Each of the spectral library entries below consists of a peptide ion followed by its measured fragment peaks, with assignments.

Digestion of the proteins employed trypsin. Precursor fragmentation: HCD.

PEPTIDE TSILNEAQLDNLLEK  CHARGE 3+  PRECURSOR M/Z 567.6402
143.081 = 6, 147.113 = 27 y1, 147.122 = 3, 158.093 = 3, 161.092 = 19 a2
169.097 = 5, 171.077 = 6 b2-H2O, 173.129 = 6 int(SI-CO), 175.118 = 5, 183.076 = 6
183.113 = 6 int(SI-H2O), 185.165 = 23, 187.109 = 3, 187.140 = 3, 189.087 = 23 b2
191.117 = 3, 197.128 = 18, 199.181 = 9 int(IL-CO), 200.103 = 4 int(AQ), 200.139 = 6 int(LN-CO)
201.123 = 14 int(SI), 211.107 = 4, 213.160 = 4, 214.156 = 5, 215.139 = 21 int(LE-CO)
216.098 = 6 int(NE-CO), 225.124 = 4 int(LE-H2O), 226.082 = 7 int(NE-H2O), 227.066 = 4, 227.175 = 6 int(IL)
228.134 = 16 int(LN), 229.118 = 6 int(LD), 230.077 = 31 int(DN), 233.165 = 7, 240.133 = 5
243.134 = 5 int(LE), 244.092 = 30 int(NE), 244.165 = 4, 258.144 = 29 y2-H2O, 261.159 = 26
276.156 = 28 y2, 284.160 = 58 b3-H2O, 297.120 = 5 int(NEA-H2O), 302.171 = 26 b3, 315.130 = 16 int(NEA)
321.161 = 8, 332.197 = 7, 340.152 = 7, 341.220 = 15 int(ILN), 343.160 = 62 int(LDN)
343.194 = 4, 357.177 = 21 int(LNE), 389.241 = 37 y3, 411.225 = 5, 415.258 = 15 b4
428.252 = 23 int(SILN), 453.893 = 4, 454.195 = 18, 456.246 = 25 int(LDNL), 477.767 = 17 y8-H2O++
502.325 = 17 y4, 511.291 = 8 b5-H2O, 512.279 = 5 b5-NH3, 520.216 = 7, 529.301 = 7 b5
557.290 = 5, 560.948 = 7, 604.759 = 6, 613.263 = 6, 616.368 = 40 y5
622.788 = 7, 640.338 = 9 b6-H2O, 641.320 = 23 b6-NH3, 658.340 = 47 b6, 659.352 = 17
684.343 = 5, 694.349 = 6, 710.833 = 8, 719.842 = 9, 728.349 = 10
729.365 = 8 b7, 731.391 = 100 y6, 844.478 = 95 y7, 860.472 = 5, 922.439 = 8
924.450 = 15, 955.507 = 48 y8-NH3, 972.528 = 41 y8, 1043.562 = 15 y9
Probability correct: 99%